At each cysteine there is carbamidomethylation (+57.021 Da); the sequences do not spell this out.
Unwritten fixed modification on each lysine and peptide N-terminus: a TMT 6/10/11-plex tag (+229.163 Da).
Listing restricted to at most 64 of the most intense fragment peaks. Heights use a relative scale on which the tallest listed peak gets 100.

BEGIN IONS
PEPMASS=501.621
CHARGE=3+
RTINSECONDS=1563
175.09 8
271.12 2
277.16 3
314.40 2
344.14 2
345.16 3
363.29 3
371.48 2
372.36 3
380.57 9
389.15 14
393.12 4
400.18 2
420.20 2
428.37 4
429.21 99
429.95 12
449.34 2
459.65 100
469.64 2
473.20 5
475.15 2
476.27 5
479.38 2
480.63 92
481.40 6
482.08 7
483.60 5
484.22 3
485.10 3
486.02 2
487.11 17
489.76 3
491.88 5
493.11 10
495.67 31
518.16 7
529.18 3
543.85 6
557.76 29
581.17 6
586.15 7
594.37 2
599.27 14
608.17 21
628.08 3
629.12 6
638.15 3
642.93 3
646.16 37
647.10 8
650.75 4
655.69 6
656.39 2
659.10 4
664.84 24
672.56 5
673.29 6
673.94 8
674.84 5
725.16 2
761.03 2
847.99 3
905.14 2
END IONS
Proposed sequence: RLVGSDQETLR
Confidence: 0.99
Modified residues: only the fixed ones
Molecular formula: C60[13C]4H112N19[15N]O21
Source protein: Mitochondrial adenyl nucleotide antiporter SLC25A25 (Slc25a25, A2ASZ8)
Protein positions: 269-279
Residues whose order the peaks leave open: R1-D6
Fragment ions:
ion	m/z
y1	175.09
y2-NH3	271.12
y3	389.15
b6²⁺	429.21
b7²⁺	493.11
prec-H2O³⁺	495.67
y4	518.16
b8²⁺	557.76
b9-H2O²⁺	599.27
b9²⁺	608.17
y5	646.16
y5 iso1	647.10
b10²⁺	664.84

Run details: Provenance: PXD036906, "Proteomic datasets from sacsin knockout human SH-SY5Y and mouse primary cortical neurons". This sample is of Mus musculus origin. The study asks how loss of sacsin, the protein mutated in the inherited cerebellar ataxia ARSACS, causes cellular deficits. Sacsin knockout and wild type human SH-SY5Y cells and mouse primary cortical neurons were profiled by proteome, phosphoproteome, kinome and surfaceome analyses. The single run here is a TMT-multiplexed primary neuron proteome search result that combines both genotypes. Proteins were cut into peptides with trypsin. Dissociation method: CID. Fragment tolerance: 0.5 m/z.